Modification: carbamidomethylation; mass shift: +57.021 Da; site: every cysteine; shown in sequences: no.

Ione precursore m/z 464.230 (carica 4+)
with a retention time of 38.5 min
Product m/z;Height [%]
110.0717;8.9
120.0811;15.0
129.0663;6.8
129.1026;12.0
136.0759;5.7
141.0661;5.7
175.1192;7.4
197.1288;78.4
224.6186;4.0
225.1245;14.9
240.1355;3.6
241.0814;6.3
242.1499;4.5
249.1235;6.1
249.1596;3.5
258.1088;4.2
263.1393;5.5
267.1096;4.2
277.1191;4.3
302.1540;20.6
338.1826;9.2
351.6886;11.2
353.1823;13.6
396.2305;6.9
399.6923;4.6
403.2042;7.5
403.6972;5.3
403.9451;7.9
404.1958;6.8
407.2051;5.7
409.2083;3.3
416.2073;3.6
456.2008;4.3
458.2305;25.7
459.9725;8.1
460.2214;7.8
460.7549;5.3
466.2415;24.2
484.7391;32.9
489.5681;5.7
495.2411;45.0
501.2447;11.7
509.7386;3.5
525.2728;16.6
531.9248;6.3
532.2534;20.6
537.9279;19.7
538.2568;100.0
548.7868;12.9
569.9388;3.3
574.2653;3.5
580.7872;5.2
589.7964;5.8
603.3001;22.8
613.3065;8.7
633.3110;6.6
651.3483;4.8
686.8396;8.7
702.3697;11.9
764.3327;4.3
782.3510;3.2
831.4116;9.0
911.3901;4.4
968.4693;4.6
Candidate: [-17.0265]-QLQEFEKHEVHQYR - very high
Mods: cyclisation to pyroglutamate on the N-terminus
Theoretical neutral mass: 1852.8856 Da
Cleavages seen: 12 of 13
Protein match: Dual specificity protein phosphatase 22 (DUSP22, Q9NRW4)
Species: Homo sapiens
Measured neutral mass: 1852.891 Da
Labelled peaks: {"197.1288": "a(2)", "484.7391": "y(7)^2", "458.2305": "y(10)^3", "466.2415": "y(3)", "603.3001": "y(4)", "302.1540": "y(4)^2", "120.0811": "imm(F)", "225.1245": "b(2)", "353.1823": "b(3)", "548.7868": "y(8)^2", "702.3697": "y(5)", "501.2447": "y(11)^3", "351.6886": "y(5)^2", "338.1826": "y(2)", "831.4116": "y(6)", "110.0717": "imm(H)", "686.8396": "y(10)^2", "613.3065": "y(9)^2", "459.9725": "precursor-17^4", "460.2214": "precursor-17^4 isotope", "175.1192": "y(1)", "249.1235": "int. EF-28", "136.0759": "imm(Y)", "407.2051": "y(6)-18^2", "968.4693": "y(7)", "242.1499": "int. LQ", "277.1191": "int. EF", "267.1096": "int. HE", "258.1088": "int. QE", "416.2073": "y(6)^2", "409.2083": "y(9)^3"}

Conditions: Organism(s): Homo sapiens. The peptides result from digestion with trypsin. Note that fragmentation was by HCD.